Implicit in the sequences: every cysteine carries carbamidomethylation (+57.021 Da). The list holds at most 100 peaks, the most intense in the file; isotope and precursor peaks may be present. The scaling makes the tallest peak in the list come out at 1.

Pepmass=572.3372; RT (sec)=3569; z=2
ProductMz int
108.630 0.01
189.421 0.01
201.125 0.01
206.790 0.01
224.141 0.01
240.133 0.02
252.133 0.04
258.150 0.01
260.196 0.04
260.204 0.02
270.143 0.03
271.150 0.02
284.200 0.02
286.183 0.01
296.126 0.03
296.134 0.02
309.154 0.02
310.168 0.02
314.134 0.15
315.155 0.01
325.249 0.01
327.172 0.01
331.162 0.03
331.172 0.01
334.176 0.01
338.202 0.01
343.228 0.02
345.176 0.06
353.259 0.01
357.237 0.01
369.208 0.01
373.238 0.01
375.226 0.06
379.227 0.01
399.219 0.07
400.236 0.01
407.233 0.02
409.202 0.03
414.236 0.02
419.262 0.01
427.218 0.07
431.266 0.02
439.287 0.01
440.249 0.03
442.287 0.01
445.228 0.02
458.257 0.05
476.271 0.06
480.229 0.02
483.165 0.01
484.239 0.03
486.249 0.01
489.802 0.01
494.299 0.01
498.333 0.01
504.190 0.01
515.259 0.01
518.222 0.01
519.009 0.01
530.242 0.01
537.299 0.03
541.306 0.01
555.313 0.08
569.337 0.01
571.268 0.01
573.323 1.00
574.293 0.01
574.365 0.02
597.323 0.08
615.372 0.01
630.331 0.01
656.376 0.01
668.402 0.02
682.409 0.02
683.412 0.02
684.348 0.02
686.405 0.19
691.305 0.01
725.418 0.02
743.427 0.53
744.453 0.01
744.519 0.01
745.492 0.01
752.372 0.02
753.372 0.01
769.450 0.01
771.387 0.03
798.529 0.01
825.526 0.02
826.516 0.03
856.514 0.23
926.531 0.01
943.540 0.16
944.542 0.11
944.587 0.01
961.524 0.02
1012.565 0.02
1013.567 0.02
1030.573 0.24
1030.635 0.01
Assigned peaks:
260.196,y(2)
375.226,y(3)
476.271,y(4)
686.405,y(6)
743.427,y(7)
856.514,y(8)
943.540,y(9)
1030.573,y(10)
201.125,b(2)
458.257,b(5)
668.402,b(7)
769.450,b(8)
555.313,y(5)-H2O
725.418,y(7)-H2O
926.531,y(9)-NH3
1012.565,y(10)-H2O
270.143,b(3)-H2O
440.249,b(5)-H2O
296.126,PTD-H2O internal
314.134,PTD internal
345.176,SSIG internal
427.218,LPTD internal
944.542,y(9)+i
1013.567,y(10)-H2O+i
Best candidate: ISSIGLPTDLK, 98%
PTMs: none; Elemental formula: C51H90N12O17; Calculated mass: 1142.6547 Da; Precursor error: +4.5 ppm; Share of listed intensity explained: 49%; Cleavages seen: 8 of 10; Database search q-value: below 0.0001; Measured neutral mass: 1142.660 Da

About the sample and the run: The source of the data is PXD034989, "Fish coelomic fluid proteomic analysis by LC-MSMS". Peptides were produced with trypsin as the protease. Spectrometer: timsTOF Pro.